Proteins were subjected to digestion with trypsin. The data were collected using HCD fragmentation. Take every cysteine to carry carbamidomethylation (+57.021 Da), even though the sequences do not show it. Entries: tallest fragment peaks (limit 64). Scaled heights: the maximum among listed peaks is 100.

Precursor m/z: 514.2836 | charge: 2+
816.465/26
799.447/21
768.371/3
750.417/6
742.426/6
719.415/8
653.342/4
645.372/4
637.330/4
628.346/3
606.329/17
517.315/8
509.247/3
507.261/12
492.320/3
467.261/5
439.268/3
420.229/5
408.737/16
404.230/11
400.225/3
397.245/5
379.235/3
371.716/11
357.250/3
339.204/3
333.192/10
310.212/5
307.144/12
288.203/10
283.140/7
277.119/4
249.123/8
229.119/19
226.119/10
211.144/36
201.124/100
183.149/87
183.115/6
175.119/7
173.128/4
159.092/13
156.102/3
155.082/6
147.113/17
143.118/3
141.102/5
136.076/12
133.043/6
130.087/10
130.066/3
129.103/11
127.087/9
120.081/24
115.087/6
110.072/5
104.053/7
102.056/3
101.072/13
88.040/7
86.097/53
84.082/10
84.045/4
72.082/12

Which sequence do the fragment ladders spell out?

For the precursor at m/z 514.2836 in charge state 2+, the neutral mass is 1026.553 Da.

y-ion ladder, read starting at the C-terminus, from H2O plus a proton (19.018):
y1 147.113: +128.095 = K
y2 333.192: +186.079 = W
y3 404.230: +71.038 = A
y4 517.315: +113.085 = L/I
y5 645.372: +128.057 = Q
y6 742.426: +97.054 = P
y7 799.447: +57.021 = G
MH+ minus the last y ion: 228.11 = possibly D + L/I, or E + V, or M + P (order not shown)

Reading, N- to C-terminus: {228.11}GPQLAWK (unresolved stretches are given as masses). Any L could be I.

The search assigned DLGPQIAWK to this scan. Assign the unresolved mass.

- DL: calculated 228.111, observed 228.11
Its calculated mass is 1026.550 Da, and the precursor gives 1026.553.

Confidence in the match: 99%
Labelled peaks: 147.113 [y1 +K] | 333.192 [y2 +W] | 404.230 [y3 +A] | 517.315 [y4 +I] | 645.372 [y5 +Q] | 742.426 [y6 +P] | 371.716 [y6^2] | 799.447 [y7 +G] | 400.225 [y7^2] | 229.119 [b2 +DL] | 129.103 [y1-H2O] | 130.087 [y1-NH3] | 628.346 [y5-NH3] | 606.329 [b6-H2O] | 88.040 [a1] | 201.124 [a2] | 127.087 [internal-GP-CO] | 155.082 [internal-GP] | 226.119 [internal-PQ] | 283.140 [internal-GPQ] | 339.204 [internal-PQI] | 84.045 [imm(Q-NH3)] | 84.082 [imm(K-NH3)] | 86.097 [imm(L/I)] | 101.072 [imm(Q)] | 159.092 [imm(W)]